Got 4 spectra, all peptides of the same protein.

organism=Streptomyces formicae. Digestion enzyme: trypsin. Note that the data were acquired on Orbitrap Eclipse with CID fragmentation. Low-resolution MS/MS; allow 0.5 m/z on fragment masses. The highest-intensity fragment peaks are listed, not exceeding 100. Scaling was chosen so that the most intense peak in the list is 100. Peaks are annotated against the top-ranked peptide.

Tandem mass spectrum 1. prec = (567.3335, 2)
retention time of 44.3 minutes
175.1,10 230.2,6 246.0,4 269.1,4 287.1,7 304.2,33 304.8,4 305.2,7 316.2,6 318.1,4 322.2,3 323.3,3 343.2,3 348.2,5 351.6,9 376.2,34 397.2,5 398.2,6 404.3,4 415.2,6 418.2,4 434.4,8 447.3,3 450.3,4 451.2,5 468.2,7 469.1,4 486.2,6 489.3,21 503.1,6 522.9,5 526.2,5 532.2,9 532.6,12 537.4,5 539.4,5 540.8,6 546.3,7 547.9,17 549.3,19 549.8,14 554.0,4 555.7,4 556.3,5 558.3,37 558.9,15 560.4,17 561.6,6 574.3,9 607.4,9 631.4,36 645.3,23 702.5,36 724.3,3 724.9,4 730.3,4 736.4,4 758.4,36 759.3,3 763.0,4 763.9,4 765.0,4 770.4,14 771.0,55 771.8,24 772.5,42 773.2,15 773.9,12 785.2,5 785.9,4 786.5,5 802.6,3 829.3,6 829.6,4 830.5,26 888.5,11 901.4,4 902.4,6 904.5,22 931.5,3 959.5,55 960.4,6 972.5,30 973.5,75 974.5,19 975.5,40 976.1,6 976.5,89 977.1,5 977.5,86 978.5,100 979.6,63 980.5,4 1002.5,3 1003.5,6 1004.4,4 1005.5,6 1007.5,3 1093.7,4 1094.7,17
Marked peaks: 175.1 [y1 +R] | 304.2 [y2 +E] | 574.3 [y5 +AAQ] | 645.3 [y6 +A] | 758.4 [y7 +L] | 376.2 [b1 +[TMTpro]-A] | 489.3 [b2 +L] | 560.4 [b3 +A] | 631.4 [b4 +A] | 702.5 [b5 +A] | 830.5 [b6 +Q] | 959.5 [b7 +E] | 287.1 [y2-NH3] | 415.2 [y3-NH3] | 486.2 [y4-NH3] | 556.3 [y5-H2O] | 348.2 [a1] | 802.6 [a6] | 558.3 [precursor-H2O++] | 759.3 [y7 isotope] | 960.4 [b7 isotope]
Sequences that fit:
1. [TMTpro]-ALAAAQER (confidence 0.99)

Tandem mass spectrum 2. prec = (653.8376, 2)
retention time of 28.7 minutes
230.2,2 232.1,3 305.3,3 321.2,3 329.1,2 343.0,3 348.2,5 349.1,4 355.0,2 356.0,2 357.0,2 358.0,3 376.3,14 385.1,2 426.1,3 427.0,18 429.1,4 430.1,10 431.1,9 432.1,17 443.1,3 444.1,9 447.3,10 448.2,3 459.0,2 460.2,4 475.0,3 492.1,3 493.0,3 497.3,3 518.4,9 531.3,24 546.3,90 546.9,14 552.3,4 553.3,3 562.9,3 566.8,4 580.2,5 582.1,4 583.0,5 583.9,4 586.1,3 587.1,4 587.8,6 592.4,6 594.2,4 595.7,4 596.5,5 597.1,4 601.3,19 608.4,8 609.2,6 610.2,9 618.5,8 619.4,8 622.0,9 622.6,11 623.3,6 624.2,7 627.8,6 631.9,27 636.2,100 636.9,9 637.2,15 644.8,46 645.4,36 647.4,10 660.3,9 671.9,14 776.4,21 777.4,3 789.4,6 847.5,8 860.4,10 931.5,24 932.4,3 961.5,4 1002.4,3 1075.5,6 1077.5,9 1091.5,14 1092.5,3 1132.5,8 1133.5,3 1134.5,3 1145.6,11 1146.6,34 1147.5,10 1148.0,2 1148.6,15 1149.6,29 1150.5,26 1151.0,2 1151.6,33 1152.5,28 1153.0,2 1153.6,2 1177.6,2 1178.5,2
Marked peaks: 460.2 [y4] | 531.3 [y5 +A] | 660.3 [y6 +E] | 789.4 [y7 +E] | 860.4 [y8 +A] | 931.5 [y9 +A] | 376.3 [b1 +[TMTpro]-A] | 447.3 [b2 +A] | 518.4 [b3 +A] | 647.4 [b4 +E] | 776.4 [b5 +E] | 847.5 [b6 +A] | 961.5 [b7 +N] | 1075.5 [b8 +N] | 1132.5 [b9 +G] | 348.2 [a1] | 619.4 [a4] | 644.8 [precursor-H2O++] | 448.2 [b2 isotope] | 777.4 [b5 isotope] | 932.4 [y9 isotope] | 1133.5 [b9 isotope]
Sequences that fit:
1. [TMTpro]-AAAEEANNGR (confidence 0.99)

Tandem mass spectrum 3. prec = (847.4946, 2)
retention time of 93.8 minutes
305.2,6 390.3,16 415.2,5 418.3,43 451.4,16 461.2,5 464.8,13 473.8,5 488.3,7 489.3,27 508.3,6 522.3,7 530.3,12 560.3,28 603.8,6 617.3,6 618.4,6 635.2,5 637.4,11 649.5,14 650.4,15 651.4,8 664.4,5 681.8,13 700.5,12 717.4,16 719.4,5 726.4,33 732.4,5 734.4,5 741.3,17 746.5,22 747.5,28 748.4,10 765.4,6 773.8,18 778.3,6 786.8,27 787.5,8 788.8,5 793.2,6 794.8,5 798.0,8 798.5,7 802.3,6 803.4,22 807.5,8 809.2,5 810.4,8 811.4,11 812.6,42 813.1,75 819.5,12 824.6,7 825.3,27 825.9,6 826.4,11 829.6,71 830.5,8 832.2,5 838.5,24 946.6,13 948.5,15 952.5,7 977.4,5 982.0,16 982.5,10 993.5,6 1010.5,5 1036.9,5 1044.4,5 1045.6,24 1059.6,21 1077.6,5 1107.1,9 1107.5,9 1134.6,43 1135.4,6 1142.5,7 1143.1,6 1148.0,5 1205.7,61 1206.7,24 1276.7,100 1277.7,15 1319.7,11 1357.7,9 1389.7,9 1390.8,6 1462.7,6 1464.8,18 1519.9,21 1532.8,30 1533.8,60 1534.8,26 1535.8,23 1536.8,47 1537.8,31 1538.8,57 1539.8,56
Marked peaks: 488.3 [y4] | 748.4 [y6 +LF] | 948.5 [y8 +TV] | 1077.6 [y9 +E] | 1134.6 [y10 +G] | 1205.7 [y11 +A] | 1276.7 [y12 +A] | 418.3 [b1 +[TMTpro]-L] | 489.3 [b2 +A] | 560.3 [b3 +A] | 746.5 [b5 +GE] | 946.6 [b7 +TV] | 1059.6 [b8 +L] | 1206.7 [b9 +F] | 1319.7 [b10 +L] | 1390.8 [b11 +A] | 1519.9 [b12 +E] | 618.4 [y5-NH3] | 390.3 [a1] | 819.5 [a6] | 838.5 [precursor-H2O++] | 1135.4 [y10 isotope] | 1277.7 [y12 isotope]
Sequences that fit:
1. [TMTpro]-LAAGETVLFLAER (confidence 0.99)

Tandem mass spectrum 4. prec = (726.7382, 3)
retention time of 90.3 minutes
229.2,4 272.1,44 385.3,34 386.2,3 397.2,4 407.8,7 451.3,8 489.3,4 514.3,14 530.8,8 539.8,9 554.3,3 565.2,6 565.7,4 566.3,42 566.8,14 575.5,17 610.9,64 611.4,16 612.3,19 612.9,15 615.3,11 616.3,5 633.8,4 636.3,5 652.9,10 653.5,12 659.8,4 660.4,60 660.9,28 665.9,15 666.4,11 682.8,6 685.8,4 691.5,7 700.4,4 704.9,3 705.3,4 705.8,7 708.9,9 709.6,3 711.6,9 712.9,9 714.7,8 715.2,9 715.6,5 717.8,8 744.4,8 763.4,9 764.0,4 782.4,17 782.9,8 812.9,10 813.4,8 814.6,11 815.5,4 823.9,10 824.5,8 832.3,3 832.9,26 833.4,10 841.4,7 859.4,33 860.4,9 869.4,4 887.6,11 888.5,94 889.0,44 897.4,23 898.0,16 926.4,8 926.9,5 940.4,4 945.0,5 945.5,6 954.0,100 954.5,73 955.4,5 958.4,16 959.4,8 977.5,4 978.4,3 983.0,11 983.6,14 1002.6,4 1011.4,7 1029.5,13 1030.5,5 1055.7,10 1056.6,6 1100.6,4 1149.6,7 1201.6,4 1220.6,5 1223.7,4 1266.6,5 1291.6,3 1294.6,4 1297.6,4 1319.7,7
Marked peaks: 272.1 [y2 +PR] | 385.3 [y3 +L] | 514.3 [y4 +E] | 615.3 [y5 +T] | 744.4 [y6 +E] | 859.4 [y7 +D] | 958.4 [y8 +V] | 1029.5 [y9 +A] | 1100.6 [y10 +A] | 1201.6 [y11 +T] | 682.8 [y12++ +Y] | 814.6 [b5] | 977.5 [b6 +Y] | 539.8 [b7++ +T] | 1149.6 [b8 +A] | 575.5 [b8++] | 610.9 [b9++ +A] | 1319.7 [b10 +V] | 660.4 [b10++] | 717.8 [b11++ +D] | 832.9 [b13++ +ET] | 897.4 [b14++ +E] | 954.0 [b15++ +L] | 1002.6 [b16++ +P] | 841.4 [y7-H2O] | 940.4 [y8-H2O] | 566.3 [b8-H2O++] | 708.9 [b11-H2O++] | 823.9 [b13-H2O++] | 888.5 [b14-H2O++] | 782.4 [b12++ or y14++] | 386.2 [y3 isotope] | 815.5 [b5 isotope] | 860.4 [y7 isotope] | 959.4 [y8 isotope] | 1030.5 [y9 isotope]
Sequences that fit:
1. [TMTpro]-TPLVVYTAAVDETELPR (confidence 0.99)

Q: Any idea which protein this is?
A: Uncharacterized protein (KY5_3950, A0A291QBM5).

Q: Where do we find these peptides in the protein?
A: ALAAAQER (777-784), AAAEEANNGR (785-794), TPLVVYTAAVDETELPR (1324-1340), LAAGETVLFLAER (1341-1353).

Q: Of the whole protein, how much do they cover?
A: Sequence coverage is 3% (48 of 1373 residues).